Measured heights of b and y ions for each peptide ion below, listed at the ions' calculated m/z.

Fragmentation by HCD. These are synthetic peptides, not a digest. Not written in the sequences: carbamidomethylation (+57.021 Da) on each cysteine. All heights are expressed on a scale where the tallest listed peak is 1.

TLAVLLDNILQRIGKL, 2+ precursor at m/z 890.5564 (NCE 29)
Mz:215.139, I:0.52, ion:b2
Mz:260.197, I:0.12, ion:y2
Mz:286.176, I:1.00, ion:b3
Mz:317.218, I:0.20, ion:y3
Mz:385.245, I:0.44, ion:b4
Mz:430.302, I:0.08, ion:y4
Mz:498.329, I:0.20, ion:b5
Mz:586.404, I:0.12, ion:y5
Mz:698.438, I:0.04, ion:y12^2
Mz:714.462, I:0.12, ion:y6
Mz:726.440, I:0.08, ion:b7
Mz:827.546, I:0.16, ion:y7
Mz:1054.673, I:0.08, ion:y9
Mz:1169.700, I:0.08, ion:y10
Mz:1282.784, I:0.04, ion:y11

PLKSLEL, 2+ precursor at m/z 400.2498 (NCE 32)
Mz:132.102, I:1.00, ion:y1
Mz:211.144, I:0.31, ion:b2
Mz:261.145, I:0.10, ion:y2
Mz:270.181, I:0.06, ion:b5^2
Mz:334.703, I:0.09, ion:b6^2
Mz:339.239, I:0.20, ion:b3
Mz:426.271, I:0.25, ion:b4
Mz:539.355, I:0.12, ion:b5
Mz:589.356, I:0.43, ion:y5
Mz:668.398, I:0.20, ion:b6
Mz:702.440, I:0.37, ion:y6

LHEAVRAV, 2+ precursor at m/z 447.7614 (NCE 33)
Mz:251.150, I:0.40, ion:b2
Mz:345.224, I:0.03, ion:y3
Mz:380.193, I:0.06, ion:b3
Mz:391.219, I:0.68, ion:y7^2
Mz:444.293, I:0.04, ion:y4
Mz:515.330, I:0.35, ion:y5
Mz:644.373, I:1.00, ion:y6
Mz:781.432, I:0.07, ion:y7

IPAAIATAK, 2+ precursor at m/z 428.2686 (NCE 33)
Mz:147.113, I:0.12, ion:y1
Mz:211.144, I:0.07, ion:b2
Mz:218.150, I:0.10, ion:y2
Mz:282.181, I:0.02, ion:b3
Mz:319.198, I:0.16, ion:y3
Mz:353.218, I:0.11, ion:b4
Mz:371.727, I:1.00, ion:y8^2
Mz:390.235, I:0.22, ion:y4
Mz:503.319, I:0.15, ion:y5
Mz:574.356, I:0.55, ion:y6
Mz:645.393, I:0.75, ion:y7
Mz:742.446, I:0.27, ion:y8

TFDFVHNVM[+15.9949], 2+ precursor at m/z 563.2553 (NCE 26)
Mz:166.053, I:0.21, ion:y1
Mz:249.123, I:0.31, ion:b2
Mz:265.122, I:0.04, ion:y2
Mz:364.150, I:0.17, ion:b3
Mz:379.165, I:0.03, ion:y3
Mz:480.732, I:0.02, ion:b8^2
Mz:511.219, I:0.03, ion:b4
Mz:512.732, I:0.07, ion:y8^2
Mz:516.224, I:0.17, ion:y4
Mz:610.287, I:0.01, ion:b5
Mz:615.292, I:0.11, ion:y5
Mz:747.346, I:0.02, ion:b6
Mz:762.360, I:0.20, ion:y6
Mz:861.389, I:0.07, ion:b7
Mz:877.387, I:1.00, ion:y7
Mz:960.457, I:0.16, ion:b8
Mz:1024.456, I:0.06, ion:y8

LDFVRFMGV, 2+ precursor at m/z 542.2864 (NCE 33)
Mz:118.086, I:0.13, ion:y1
Mz:175.108, I:0.22, ion:y2
Mz:229.118, I:0.29, ion:b2
Mz:306.148, I:0.04, ion:y3
Mz:376.187, I:0.06, ion:b3
Mz:609.318, I:0.32, ion:y5
Mz:631.356, I:0.12, ion:b5
Mz:708.386, I:0.32, ion:y6
Mz:778.425, I:0.09, ion:b6
Mz:855.455, I:1.00, ion:y7
Mz:909.465, I:0.15, ion:b7
Mz:966.487, I:0.11, ion:b8
Mz:970.482, I:0.72, ion:y8

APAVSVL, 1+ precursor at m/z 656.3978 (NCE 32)
Mz:169.097, I:0.51, ion:b2
Mz:231.170, I:0.08, ion:y2
Mz:240.134, I:1.00, ion:b3
Mz:318.202, I:0.03, ion:y3
Mz:339.203, I:0.69, ion:b4
Mz:417.271, I:0.04, ion:y4
Mz:426.235, I:0.37, ion:b5
Mz:525.303, I:0.14, ion:b6
Mz:585.361, I:0.10, ion:y6